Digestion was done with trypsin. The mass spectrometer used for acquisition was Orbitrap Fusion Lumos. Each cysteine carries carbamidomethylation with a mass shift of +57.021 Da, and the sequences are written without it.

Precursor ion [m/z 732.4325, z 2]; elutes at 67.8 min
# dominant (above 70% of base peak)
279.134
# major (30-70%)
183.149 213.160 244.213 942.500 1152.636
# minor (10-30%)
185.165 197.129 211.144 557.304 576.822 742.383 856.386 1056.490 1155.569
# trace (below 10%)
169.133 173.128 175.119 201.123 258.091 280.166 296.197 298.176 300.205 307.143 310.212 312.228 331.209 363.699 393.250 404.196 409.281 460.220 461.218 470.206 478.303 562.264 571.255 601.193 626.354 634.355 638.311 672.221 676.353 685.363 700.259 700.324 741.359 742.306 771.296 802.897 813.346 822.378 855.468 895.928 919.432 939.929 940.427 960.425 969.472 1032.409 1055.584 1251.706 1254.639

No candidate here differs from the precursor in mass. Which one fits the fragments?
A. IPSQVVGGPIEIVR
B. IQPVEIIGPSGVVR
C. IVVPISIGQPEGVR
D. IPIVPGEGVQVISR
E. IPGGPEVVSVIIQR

It is C, IVVPISIGQPEGVR. Matches among the b and y ions: 3 for A, 1 for B, 15 for C, 2 for D and 2 for E.

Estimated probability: 99%
Peaks accounted for:
y1	175.119
a2	185.165
b2	213.160
int. PIS-H2O	280.166
int. VVP	296.197
int. PIS	298.176
int. VPI	310.212
b3	312.228
y3	331.209
b4	409.281
y5	557.304
y11²⁺	576.822
y12²⁺	626.354
y6	685.363
y7	742.383
y8	855.468
y9	942.500
y10	1055.584
y11	1152.636
y12	1251.706